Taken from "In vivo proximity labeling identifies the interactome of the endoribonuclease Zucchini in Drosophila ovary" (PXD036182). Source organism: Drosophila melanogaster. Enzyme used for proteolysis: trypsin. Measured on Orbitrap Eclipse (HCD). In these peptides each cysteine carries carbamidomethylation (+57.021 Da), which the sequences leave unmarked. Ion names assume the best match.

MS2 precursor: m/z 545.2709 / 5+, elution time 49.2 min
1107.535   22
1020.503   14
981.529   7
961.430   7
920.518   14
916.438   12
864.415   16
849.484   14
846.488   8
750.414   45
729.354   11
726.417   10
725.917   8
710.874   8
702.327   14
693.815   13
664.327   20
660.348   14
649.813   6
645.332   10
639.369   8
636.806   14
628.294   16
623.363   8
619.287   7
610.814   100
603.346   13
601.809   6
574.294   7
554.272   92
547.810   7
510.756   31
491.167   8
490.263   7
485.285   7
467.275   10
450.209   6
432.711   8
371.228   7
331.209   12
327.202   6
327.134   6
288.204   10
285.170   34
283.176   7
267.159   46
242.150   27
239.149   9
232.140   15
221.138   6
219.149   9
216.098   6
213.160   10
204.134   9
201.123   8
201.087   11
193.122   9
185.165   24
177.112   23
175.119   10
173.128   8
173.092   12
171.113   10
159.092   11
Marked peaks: 204.134 is y2 +GK, 864.415 is y7, 432.711 is y7²⁺, 1020.503 is y9 +GV, 510.756 is y9²⁺, 1107.535 is y10 +S, 554.272 is y10²⁺, 610.814 is y11²⁺ +I, 660.348 is y12²⁺ +V, 201.087 is b2 +AE, 636.806 is b11²⁺, 702.327 is b12²⁺ +M, 601.809 is y11-H2O²⁺, 628.294 is b11-NH3²⁺, 693.815 is b12-NH3²⁺, 173.092 is a2, 173.128 is internal IS-CO, 185.165 is internal VI-CO, 201.123 is internal IS, 213.160 is internal VI, 216.098 is internal TN, 159.092 is imm. W
Plausible peptides:
1. AELAHMKEFTNMVISGVWRGCTGK - 90%
Chemical formula: C118H188N34O34S3 | Calculated mass: 2721.3189 Da | Matched intensity: 47% | Cleavages seen: 8 of 23 | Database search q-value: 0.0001